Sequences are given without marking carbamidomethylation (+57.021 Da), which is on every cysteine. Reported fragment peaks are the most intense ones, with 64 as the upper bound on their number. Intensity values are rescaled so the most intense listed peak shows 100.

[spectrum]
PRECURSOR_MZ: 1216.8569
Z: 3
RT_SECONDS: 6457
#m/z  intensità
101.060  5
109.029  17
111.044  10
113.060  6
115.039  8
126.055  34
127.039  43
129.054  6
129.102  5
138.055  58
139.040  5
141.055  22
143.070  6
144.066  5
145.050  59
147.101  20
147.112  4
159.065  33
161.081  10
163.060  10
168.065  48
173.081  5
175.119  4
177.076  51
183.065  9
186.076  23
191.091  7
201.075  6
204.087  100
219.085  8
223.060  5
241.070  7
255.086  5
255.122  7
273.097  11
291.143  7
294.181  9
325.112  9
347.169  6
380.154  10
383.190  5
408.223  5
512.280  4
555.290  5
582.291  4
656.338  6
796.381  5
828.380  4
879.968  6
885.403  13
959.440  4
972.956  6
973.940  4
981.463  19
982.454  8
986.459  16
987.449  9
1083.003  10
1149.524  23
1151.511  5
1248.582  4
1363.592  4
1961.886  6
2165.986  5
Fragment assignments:
147.11 y1 +K
294.18 y2 +F
408.22 y3 +N
555.29 y4 +F
656.34 y5 +T
828.38 y7 +GD
885.40 y8 +G
986.46 y9 +T
1149.52 y10 +Y
1248.58 y11 +V
1363.59 y12 +D
512.28 b5
129.10 y1-18
582.29 b6-17
796.38 b8-17
959.44 b9-17
138.06 ox HexNAc fragment
144.07 ox HexNAc fragment
168.07 ox HexNAc-2H2O
186.08 ox HexNAc-H2O
204.09 ox HexNAc
981.46 Y0(2+)
1083.00 Y1(2+)
1961.89 Y0
Assignment: LLGNNSDVYTGGDTFNFK with an N-glycan of about 1687 Da, composition not settled
P(correct): 0.90
Precursor neutral mass: 3647.549 Da

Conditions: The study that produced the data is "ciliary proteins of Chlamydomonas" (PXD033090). organism=Chlamydomonas reinhardtii. The sample was digested using trypsin. Note that the data were acquired on Q Exactive HF with HCD fragmentation.